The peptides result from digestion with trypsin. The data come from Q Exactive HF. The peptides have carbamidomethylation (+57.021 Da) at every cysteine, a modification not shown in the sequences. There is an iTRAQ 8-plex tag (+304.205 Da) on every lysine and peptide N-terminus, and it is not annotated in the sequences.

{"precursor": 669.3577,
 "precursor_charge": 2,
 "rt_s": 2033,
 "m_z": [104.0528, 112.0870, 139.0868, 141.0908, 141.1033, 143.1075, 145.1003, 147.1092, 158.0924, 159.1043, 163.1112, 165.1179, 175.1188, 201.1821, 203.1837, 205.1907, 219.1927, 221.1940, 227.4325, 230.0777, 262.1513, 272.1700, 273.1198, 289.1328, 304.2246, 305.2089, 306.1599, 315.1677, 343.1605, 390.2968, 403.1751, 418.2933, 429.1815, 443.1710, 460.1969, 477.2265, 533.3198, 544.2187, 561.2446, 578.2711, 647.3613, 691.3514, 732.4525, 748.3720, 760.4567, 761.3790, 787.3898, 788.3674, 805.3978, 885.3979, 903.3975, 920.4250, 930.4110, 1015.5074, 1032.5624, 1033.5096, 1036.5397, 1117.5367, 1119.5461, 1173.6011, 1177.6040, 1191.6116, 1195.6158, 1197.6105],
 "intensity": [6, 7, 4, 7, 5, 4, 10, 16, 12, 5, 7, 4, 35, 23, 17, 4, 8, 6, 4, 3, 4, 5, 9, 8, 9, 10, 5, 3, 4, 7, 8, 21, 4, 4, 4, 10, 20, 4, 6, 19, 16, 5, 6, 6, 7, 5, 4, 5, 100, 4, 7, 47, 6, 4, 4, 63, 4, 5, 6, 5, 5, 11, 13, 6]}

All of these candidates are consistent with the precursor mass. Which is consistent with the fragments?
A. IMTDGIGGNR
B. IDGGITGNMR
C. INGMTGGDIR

Choice B (IDGGITGNMR).

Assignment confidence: confident
Peak identities:
805.3978 y8
920.4250 y9
175.1188 y1
418.2933 b1
533.3198 b2
578.2711 y5
647.3613 b4
158.0924 y1-NH3
477.2265 y4
273.1198 TGN internal
289.1328 y2-NH3
403.1751 y3-NH3
112.0870 immonium R-NH3
390.2968 a1
903.3975 y9-NH3
760.4567 b5
561.2446 y5-NH3
104.0528 immonium M
748.3720 y7
732.4525 a5
788.3674 y8-NH3
306.1599 y2
691.3514 y6
343.1605 DGGI internal
1032.5624 b8
460.1969 y4-NH3
787.3898 y8-H2O
230.0777 DGG internal